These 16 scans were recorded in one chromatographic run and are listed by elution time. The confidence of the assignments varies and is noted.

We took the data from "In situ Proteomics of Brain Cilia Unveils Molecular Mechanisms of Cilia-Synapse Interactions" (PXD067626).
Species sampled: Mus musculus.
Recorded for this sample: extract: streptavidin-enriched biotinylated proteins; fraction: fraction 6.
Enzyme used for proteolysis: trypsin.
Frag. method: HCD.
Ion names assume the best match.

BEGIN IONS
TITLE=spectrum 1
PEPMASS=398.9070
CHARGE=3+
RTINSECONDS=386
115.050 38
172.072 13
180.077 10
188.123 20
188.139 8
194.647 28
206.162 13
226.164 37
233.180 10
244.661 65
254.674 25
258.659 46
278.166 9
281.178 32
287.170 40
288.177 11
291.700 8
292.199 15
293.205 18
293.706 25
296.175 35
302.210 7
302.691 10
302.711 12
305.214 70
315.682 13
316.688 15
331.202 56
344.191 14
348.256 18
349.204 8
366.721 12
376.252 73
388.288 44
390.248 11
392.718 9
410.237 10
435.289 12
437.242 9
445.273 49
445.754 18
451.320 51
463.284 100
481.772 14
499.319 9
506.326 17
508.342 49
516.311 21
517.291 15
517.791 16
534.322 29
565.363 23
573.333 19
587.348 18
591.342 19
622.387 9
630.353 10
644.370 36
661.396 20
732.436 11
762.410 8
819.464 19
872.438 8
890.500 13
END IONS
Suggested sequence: no confident match

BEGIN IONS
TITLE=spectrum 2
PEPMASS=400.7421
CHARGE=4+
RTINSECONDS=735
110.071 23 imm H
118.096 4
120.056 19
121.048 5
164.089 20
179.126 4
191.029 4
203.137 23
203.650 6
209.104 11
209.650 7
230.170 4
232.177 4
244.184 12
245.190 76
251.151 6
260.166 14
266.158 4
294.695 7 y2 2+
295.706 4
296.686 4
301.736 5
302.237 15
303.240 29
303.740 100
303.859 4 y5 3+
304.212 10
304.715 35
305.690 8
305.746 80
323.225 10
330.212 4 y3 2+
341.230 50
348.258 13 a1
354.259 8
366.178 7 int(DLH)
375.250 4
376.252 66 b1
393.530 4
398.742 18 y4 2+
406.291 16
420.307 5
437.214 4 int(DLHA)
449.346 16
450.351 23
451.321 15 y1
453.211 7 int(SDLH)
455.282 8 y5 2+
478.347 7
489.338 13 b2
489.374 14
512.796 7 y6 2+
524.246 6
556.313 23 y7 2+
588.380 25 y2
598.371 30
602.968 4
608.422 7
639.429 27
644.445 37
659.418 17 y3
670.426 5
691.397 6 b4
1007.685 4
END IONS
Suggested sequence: [TMTpro]-ALSDLHAHK[TMTpro] (0.99)
Formula: C59[13C]14H120N16[15N]4O19
Cleavages seen: 8 of 8

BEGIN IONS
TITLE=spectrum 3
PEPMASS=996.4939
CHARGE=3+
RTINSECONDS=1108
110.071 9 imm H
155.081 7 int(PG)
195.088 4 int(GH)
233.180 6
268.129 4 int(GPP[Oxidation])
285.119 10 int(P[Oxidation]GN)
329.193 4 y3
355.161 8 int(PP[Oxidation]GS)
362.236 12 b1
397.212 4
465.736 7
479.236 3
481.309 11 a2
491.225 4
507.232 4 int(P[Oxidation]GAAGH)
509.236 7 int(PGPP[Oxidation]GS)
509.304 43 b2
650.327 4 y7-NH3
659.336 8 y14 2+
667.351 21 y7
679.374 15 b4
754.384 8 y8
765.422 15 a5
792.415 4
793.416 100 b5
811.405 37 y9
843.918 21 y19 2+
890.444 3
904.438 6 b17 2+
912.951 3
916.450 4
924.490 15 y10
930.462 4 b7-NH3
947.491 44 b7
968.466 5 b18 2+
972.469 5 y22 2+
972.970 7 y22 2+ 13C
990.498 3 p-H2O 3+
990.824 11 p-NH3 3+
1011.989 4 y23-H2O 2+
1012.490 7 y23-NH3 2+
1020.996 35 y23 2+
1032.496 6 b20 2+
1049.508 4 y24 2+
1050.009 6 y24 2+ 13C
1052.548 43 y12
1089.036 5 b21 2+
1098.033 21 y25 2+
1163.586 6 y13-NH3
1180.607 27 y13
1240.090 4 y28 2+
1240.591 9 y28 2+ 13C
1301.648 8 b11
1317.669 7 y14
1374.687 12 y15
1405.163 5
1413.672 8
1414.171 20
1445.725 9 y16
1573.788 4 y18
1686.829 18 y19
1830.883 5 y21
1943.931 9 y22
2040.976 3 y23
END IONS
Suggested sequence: [TMTpro]-GFP[Oxidation]GNPGPP[Oxidation]GSP[Oxidation]GAAGHQGAIGSP[Oxidation]GPAGPR (0.70)

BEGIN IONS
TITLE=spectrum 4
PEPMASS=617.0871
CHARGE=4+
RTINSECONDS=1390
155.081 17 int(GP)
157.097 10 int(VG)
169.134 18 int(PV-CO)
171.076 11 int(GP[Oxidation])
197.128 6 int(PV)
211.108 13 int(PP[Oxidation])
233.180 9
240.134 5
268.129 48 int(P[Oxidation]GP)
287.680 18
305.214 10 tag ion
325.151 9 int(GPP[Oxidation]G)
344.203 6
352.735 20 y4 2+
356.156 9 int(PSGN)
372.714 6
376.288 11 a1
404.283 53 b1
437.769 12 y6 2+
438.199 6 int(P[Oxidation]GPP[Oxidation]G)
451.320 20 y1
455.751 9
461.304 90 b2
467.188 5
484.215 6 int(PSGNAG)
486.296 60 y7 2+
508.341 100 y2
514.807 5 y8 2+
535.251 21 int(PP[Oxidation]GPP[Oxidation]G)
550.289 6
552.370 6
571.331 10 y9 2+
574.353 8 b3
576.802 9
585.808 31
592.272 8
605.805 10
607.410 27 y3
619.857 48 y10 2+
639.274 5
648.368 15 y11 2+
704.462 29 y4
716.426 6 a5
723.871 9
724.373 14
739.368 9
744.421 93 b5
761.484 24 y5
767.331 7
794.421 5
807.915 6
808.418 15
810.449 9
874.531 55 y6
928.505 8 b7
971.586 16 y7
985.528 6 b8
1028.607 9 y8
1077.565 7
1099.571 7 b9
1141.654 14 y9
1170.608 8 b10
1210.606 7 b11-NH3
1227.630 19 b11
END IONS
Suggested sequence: [TMTpro]-VGP[Oxidation]P[Oxidation]GPSGNAGPP[Oxidation]GPP[Oxidation]GPVGK[TMTpro] (0.75)

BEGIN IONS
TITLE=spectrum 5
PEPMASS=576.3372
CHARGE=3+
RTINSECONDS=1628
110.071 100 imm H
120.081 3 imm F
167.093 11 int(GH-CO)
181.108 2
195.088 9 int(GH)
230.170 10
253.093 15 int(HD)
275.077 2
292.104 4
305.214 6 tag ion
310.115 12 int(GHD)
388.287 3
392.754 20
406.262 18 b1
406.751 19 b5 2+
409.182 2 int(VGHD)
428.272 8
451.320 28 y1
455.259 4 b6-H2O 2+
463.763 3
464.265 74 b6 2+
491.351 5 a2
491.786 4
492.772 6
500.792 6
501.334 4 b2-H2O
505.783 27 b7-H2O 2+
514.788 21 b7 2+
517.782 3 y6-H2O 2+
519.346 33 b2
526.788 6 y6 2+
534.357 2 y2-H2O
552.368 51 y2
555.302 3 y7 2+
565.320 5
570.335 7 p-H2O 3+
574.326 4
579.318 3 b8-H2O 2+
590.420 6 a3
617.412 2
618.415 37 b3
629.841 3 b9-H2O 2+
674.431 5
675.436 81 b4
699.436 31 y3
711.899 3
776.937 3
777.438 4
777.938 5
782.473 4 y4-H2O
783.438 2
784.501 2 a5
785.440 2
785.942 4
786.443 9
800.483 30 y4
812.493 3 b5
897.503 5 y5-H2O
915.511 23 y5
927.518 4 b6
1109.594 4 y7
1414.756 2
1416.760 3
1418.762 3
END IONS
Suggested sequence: [TMTpro]-TLVGHDTFTK[TMTpro] (0.99)
Formula: C66[13C]14H129N15[15N]4O22
Cleavages seen: 9 of 9

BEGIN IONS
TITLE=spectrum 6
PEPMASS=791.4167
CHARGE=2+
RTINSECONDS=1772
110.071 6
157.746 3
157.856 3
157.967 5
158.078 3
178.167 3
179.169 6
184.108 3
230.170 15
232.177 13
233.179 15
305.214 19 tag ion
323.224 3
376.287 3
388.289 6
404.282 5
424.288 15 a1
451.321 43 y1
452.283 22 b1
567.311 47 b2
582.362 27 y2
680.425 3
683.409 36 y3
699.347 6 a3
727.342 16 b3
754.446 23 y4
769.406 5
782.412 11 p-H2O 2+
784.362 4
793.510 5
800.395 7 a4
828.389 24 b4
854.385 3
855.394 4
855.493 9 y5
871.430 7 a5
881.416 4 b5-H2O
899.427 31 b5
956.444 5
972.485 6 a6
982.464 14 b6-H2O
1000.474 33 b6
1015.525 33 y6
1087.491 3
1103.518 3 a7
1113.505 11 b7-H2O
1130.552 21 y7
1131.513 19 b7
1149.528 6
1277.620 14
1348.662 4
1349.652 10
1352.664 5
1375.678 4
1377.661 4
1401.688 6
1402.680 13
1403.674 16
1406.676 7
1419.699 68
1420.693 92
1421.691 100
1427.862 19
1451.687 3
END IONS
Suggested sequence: [TMTpro]-FDC[Carbamidomethyl]TATMK[TMTpro] (0.99)
Formula: C56[13C]14H114N12[15N]4O20S2
Cleavages seen: 7 of 7

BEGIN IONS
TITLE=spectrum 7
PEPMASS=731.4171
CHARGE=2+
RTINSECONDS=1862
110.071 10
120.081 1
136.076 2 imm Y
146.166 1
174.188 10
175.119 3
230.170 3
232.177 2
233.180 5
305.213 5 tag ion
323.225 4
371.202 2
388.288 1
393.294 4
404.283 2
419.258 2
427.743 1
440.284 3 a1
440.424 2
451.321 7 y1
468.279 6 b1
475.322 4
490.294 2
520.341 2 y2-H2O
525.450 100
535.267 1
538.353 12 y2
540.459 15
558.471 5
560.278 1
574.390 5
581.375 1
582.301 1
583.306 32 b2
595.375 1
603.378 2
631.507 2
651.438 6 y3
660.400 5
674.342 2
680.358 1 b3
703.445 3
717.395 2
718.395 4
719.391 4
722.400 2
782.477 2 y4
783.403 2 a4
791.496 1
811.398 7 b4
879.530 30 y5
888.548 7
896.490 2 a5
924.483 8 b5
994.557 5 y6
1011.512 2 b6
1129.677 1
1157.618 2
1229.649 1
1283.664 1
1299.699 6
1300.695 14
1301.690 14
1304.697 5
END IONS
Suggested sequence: [TMTpro]-YDPMISK[TMTpro] (0.99)
Formula: C54[13C]14H110N10[15N]4O18S
Cleavages seen: 6 of 6

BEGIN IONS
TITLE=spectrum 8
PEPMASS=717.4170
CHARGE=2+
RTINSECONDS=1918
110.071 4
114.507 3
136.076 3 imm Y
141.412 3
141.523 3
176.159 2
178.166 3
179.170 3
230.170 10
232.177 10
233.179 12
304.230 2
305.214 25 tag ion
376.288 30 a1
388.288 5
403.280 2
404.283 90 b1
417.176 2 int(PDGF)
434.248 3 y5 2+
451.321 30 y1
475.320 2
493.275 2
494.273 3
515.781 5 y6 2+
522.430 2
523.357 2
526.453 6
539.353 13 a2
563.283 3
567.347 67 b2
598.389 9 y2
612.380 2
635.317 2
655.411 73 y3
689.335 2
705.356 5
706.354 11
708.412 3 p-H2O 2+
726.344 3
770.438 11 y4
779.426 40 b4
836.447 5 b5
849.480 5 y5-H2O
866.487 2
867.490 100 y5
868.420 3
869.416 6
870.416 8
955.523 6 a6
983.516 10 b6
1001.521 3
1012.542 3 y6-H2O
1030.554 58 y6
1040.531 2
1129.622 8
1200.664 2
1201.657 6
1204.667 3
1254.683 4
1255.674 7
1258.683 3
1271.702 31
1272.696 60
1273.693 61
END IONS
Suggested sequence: [TMTpro]-VYPDGFK[TMTpro] (0.99)
Formula: C56[13C]14H106N10[15N]4O17
Cleavages seen: 6 of 6

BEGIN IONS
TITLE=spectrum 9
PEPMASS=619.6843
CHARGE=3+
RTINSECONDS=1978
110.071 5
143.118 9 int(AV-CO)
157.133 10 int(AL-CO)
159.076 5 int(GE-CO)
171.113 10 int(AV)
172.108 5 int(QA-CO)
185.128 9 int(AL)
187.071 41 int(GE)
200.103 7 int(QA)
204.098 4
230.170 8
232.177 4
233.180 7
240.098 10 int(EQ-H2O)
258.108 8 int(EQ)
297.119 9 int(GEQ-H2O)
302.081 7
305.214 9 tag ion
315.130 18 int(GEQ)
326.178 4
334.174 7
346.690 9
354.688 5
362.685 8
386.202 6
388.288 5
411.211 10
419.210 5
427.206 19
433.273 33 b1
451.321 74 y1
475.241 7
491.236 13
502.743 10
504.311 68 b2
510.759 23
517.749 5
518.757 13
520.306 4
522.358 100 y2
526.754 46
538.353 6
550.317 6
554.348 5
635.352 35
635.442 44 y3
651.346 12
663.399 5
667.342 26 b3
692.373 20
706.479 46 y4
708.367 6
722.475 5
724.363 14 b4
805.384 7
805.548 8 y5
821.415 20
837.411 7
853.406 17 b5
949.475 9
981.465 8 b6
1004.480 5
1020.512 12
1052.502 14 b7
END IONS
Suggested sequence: [TMTpro]-QAM[Dioxidation]GEQAVALAK[TMTpro] (0.85)
Formula: C67[13C]14H139N17[15N]4O25S
Cleavages seen: 11 of 11

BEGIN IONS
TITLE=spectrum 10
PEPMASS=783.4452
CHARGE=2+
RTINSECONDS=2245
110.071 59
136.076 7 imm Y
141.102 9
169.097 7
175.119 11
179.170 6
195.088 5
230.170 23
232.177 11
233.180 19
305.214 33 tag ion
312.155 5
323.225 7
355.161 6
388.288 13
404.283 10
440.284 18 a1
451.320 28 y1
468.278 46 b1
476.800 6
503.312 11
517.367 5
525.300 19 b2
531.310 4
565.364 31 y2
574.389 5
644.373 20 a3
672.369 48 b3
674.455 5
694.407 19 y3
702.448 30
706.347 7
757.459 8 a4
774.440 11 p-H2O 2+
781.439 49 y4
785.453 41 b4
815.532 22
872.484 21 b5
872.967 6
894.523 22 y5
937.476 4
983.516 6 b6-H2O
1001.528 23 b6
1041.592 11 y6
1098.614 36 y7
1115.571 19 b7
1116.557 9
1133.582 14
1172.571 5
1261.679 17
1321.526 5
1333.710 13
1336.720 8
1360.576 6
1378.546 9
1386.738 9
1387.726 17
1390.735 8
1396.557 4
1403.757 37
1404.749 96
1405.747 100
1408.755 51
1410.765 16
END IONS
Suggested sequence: [TMTpro]-YGFLSENK[TMTpro] (0.99)
Formula: C60[13C]14H114N12[15N]4O20
Cleavages seen: 7 of 7

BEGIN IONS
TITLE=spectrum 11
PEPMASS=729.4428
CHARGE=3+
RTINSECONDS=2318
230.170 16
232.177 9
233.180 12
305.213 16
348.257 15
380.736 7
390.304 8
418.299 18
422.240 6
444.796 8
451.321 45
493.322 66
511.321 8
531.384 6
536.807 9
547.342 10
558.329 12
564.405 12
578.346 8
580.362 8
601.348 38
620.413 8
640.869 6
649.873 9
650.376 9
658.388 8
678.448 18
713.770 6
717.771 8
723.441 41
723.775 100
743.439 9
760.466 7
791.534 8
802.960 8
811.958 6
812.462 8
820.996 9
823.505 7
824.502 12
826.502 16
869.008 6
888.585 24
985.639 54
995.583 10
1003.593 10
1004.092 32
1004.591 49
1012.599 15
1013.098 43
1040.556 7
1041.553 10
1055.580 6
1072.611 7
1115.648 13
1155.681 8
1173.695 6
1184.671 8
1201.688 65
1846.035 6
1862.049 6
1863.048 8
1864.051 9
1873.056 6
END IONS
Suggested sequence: no peptide assigned

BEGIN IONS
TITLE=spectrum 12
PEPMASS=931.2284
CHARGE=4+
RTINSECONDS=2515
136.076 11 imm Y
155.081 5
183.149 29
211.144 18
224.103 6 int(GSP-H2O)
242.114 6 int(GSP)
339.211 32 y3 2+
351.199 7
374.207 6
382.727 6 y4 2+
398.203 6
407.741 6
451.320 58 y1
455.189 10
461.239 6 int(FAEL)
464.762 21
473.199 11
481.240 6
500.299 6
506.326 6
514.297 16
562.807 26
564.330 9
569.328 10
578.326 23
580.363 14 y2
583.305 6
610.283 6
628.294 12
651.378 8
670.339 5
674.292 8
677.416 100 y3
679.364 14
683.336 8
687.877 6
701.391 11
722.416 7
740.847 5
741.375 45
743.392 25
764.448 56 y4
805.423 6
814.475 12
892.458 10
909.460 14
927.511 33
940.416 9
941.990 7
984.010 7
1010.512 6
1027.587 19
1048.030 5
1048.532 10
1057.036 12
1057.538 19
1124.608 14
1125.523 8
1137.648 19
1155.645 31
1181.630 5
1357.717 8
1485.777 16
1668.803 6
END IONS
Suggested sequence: [TMTpro]-VPM[Oxidation]NGFAELYGSNGPQLFTIEQWGSPEK[TMTpro] with an M+1 precursor (0.35); alternatively [TMTpro]-VP[Oxidation]MNGFAELYGSNGPQLFTIEQWGSPEK[TMTpro] with an M+1 precursor (0.10); alternatively [TMTpro]-VPMNGFAELYGSNGP[Oxidation]QLFTIEQWGSPEK[TMTpro] with an M+1 precursor (0.10)
The site of the modification is ambiguous.

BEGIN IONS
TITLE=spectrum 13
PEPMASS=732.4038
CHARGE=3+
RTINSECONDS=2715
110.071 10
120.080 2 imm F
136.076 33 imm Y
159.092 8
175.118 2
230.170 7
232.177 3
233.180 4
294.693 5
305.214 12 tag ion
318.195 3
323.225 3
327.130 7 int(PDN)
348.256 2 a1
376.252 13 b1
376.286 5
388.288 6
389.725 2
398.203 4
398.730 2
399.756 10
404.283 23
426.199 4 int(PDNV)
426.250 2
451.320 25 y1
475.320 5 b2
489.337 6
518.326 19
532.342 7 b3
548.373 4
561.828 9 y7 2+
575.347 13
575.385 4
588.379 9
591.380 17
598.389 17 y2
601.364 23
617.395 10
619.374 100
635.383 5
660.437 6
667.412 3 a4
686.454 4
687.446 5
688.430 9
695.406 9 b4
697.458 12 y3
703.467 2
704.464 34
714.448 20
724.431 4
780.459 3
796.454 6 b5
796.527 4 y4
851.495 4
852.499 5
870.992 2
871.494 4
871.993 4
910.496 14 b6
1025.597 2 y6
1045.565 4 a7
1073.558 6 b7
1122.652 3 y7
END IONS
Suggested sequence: [TMTpro]-AVGYTNYPDNVVFK[TMTpro] (0.99)
Formula: C90[13C]14H157N19[15N]4O28
Cleavages seen: 12 of 13

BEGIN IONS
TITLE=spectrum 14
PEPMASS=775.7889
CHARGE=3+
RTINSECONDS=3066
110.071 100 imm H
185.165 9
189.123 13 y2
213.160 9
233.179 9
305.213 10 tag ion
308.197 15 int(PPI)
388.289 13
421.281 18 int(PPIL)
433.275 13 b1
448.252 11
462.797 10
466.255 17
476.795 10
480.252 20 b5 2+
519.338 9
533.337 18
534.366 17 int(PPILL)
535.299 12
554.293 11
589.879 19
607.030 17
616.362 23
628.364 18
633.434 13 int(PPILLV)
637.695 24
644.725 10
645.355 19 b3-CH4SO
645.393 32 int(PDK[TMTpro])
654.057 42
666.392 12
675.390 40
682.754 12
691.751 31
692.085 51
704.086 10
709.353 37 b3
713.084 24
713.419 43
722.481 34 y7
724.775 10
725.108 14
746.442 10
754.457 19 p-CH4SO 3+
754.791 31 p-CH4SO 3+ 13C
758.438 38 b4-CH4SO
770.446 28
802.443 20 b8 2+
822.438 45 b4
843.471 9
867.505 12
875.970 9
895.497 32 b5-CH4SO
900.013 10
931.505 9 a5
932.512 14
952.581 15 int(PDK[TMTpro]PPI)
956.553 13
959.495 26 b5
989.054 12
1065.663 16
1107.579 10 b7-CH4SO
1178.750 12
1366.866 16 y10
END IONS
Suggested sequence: [TMTpro]-QM[Oxidation]ELHPDK[TMTpro]PPILLVA (0.50)

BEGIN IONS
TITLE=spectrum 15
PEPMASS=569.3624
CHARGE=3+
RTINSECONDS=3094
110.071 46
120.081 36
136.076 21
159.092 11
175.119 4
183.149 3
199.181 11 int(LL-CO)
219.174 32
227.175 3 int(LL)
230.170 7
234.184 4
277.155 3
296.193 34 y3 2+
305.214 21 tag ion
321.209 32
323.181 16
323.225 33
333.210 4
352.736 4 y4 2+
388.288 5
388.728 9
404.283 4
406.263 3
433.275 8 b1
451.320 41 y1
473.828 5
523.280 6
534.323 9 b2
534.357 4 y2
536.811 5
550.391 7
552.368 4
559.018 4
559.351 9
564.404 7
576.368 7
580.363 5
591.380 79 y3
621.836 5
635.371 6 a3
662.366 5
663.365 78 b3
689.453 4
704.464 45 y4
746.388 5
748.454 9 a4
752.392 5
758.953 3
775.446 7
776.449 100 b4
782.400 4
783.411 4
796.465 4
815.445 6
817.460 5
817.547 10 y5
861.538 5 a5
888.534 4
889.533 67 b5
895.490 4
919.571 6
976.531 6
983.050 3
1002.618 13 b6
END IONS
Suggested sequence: [TMTpro]-QTELLLLGT[Dehydrated]K[TMTpro] (0.80)

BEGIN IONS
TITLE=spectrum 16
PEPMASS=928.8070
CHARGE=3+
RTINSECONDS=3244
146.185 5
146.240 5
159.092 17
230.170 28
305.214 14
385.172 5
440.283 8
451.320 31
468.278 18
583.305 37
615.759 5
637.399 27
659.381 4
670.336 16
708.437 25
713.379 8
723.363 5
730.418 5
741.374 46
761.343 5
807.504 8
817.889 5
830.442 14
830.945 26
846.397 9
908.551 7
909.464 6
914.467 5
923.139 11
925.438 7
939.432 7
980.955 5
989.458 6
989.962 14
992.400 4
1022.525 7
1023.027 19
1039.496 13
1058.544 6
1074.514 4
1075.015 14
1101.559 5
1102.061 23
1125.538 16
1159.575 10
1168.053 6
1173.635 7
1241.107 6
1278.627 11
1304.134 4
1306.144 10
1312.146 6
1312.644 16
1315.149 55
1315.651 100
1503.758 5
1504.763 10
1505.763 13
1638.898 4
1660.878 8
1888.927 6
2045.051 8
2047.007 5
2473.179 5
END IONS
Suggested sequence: no confident match